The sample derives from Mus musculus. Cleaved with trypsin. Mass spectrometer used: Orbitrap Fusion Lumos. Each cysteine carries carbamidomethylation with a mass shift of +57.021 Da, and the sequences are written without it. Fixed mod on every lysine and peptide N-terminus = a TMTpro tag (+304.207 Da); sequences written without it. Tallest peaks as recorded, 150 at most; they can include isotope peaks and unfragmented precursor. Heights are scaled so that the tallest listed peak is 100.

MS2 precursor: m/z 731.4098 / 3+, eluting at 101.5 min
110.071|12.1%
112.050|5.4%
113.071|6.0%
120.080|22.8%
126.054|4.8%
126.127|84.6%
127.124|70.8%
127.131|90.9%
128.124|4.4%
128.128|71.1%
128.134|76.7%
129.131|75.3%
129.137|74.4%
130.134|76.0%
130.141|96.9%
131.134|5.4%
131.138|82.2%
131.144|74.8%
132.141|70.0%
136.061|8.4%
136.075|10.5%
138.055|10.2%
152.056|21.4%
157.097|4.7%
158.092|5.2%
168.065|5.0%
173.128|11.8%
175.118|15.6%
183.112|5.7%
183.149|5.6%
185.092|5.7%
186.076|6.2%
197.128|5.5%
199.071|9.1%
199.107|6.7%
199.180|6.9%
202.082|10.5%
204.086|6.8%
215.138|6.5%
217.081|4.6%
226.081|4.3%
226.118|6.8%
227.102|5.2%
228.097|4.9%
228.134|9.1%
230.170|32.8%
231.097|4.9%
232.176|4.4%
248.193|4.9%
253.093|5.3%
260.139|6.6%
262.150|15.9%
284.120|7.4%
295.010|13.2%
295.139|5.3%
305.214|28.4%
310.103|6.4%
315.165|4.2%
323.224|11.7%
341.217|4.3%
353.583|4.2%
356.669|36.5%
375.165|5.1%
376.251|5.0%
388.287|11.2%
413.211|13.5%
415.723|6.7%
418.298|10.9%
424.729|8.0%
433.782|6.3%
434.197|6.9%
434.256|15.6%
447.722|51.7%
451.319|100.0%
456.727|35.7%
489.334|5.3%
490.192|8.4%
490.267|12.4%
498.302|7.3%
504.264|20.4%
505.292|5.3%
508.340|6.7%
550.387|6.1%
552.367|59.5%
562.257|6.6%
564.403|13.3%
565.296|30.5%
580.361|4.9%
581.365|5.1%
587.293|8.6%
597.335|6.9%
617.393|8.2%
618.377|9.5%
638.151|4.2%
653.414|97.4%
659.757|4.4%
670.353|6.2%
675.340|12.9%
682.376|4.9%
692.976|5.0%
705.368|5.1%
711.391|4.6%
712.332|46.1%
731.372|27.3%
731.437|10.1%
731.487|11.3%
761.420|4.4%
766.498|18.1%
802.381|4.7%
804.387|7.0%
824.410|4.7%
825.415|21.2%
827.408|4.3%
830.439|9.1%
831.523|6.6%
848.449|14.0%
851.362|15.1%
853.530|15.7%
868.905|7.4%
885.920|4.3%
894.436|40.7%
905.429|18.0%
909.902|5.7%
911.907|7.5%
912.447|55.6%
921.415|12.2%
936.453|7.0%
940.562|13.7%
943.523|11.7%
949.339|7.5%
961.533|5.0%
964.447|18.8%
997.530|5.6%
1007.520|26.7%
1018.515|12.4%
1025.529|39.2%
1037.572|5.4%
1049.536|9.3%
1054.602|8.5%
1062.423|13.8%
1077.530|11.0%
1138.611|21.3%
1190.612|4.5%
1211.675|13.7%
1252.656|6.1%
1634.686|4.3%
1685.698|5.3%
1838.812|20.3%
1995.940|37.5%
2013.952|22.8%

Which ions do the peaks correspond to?
451.319 y1 +K, 552.367 y2 +T, 653.414 y3 +T, 766.498 y4 +I, 853.530 y5 +S, 940.562 y6 +S, 1054.602 y7 +N, 434.256 b1 +E, 565.296 b2 +M, 712.332 b3 +M[+15.9949], 825.415 b4 +L, 912.447 b5 +S, 1025.529 b6 +I, 1138.611 b7 +I, 1252.656 b8 +N, 1037.572 y7-NH3, 761.420 b4-CH4SO, 848.449 b5-CH4SO, 894.436 b5-H2O, 961.533 b6-CH4SO, 1007.520 b6-H2O, 997.530 a6, 315.165 internal-INS, 341.217 internal-IIN, 305.214 intact tag, 126.127 reporter, 127.124 reporter, 127.131 reporter, 128.124 reporter, 128.128 reporter, 128.134 reporter, 129.131 reporter, 129.137 reporter, 130.134 reporter, 130.141 reporter, 131.134 reporter, 131.138 reporter, 131.144 reporter, 132.141 reporter

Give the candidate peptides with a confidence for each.
EMM[+15.9949]LSIINSSITTK
Confidence: 0.98

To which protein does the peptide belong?
T-complex protein 1 subunit gamma (Cct3, P80318), residues 150 to 163.